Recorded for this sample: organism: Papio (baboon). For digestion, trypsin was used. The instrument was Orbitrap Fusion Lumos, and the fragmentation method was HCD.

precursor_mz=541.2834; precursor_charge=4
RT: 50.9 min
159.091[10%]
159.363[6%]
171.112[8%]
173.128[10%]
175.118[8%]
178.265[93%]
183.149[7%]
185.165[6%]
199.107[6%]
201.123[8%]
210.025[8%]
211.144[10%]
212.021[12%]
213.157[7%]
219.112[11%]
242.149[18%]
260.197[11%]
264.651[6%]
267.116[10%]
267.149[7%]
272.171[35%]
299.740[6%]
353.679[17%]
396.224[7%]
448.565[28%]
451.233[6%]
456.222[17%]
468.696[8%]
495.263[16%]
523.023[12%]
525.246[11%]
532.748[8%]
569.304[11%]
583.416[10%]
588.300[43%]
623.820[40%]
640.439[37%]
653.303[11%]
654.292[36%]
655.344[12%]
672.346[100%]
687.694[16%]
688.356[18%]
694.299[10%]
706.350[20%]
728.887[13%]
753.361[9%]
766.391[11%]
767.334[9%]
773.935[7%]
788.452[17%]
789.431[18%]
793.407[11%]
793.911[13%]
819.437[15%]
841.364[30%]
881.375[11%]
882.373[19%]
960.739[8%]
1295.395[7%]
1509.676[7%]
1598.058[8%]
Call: TPLQHELPAWSERPPTFR (0.99)
Modifications: none; Monoisotopic mass: 2161.1069 Da; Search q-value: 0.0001; Measured neutral mass: 2161.104 Da
Fragment assignments: y1 +R (175.118), y8^2 (495.263), y9^2 +W (588.300), y10^2 +A (623.820), y11^2 +P (672.346), y11^3 (448.565), y12^2 +L (728.887), y13^2 +E (793.407), y16^3 +LQH (655.344), y17^3 +P (687.694), b2 +TP (199.107), b6 (706.350), b6^2 (353.679), b7 +L (819.437), a2 (171.112), imm W (159.091), y13^2 iso1 (793.911)